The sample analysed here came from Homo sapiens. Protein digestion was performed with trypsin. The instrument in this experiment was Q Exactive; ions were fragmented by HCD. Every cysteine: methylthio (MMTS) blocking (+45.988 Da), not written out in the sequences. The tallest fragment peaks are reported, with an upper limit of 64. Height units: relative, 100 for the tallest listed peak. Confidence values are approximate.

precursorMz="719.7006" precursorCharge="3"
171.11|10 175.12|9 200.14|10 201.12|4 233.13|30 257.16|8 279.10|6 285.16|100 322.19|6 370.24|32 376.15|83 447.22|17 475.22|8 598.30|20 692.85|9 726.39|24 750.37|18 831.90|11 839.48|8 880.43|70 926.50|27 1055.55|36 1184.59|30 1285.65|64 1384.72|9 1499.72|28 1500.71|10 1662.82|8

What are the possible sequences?
LGNLPYDVTEESIKEFFR (very high)

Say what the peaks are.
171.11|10[b2] 175.12|9[y1] 200.14|10[n/a] 201.12|4[int(VT)] 233.13|30[n/a] 257.16|8[a3] 279.10|6[int(YD)] 285.16|100[b3] 322.19|6[y2] 370.24|32[n/a] 376.15|83[int(PYD)] 447.22|17[n/a] 475.22|8[int(PYDV)] 598.30|20[y4] 692.85|9[y11^2+] 726.39|24[y5] 750.37|18[y12^2+] 831.90|11[y13^2+] 839.48|8[y6] 880.43|70[y14^2+] 926.50|27[y7] 1055.55|36[y8] 1184.59|30[y9] 1285.65|64[y10] 1384.72|9[y11] 1499.72|28[y12] 1500.71|10[n/a] 1662.82|8[y13]

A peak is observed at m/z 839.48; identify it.
m/z 839.48 = y6; the last 6 residues (IKEFFR), charge 1+.

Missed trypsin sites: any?
1 left uncut: after K14.

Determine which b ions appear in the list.
b2 and b3.